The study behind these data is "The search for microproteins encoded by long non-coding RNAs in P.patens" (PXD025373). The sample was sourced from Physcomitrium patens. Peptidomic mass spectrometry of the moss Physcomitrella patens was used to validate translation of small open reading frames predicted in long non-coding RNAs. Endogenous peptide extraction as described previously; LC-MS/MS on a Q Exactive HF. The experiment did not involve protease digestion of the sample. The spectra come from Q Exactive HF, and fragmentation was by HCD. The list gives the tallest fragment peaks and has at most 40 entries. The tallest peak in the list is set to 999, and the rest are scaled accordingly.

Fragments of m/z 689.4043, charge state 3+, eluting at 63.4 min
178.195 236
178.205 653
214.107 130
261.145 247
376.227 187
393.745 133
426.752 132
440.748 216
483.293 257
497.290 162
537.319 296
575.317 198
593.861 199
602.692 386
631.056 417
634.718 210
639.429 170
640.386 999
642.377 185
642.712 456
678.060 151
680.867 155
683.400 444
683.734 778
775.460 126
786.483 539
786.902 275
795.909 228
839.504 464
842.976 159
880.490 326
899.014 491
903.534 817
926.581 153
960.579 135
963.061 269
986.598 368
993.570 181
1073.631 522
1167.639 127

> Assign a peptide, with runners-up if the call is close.
[+42.0106]-VKIRPDEISSIIRKQIE
Confidence: almost certain

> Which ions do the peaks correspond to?
ion	m/z
y2	261.145
b6 2+	376.227
y6 2+	393.745
b7 2+	440.748
b8 2+	497.290
y9 2+	537.319
b10-H2O 2+	575.317
y10 2+	593.861
y16 3+	642.377
precursor-H2O 3+	683.400
precursor-NH3 3+	683.734
b13 2+	775.460
y6	786.483
b14 2+	839.504
b7	880.490
y15 2+	899.014
b15 2+	903.534
y16 2+	963.061
y8	986.598
b8	993.570
y9	1073.631
b10	1167.639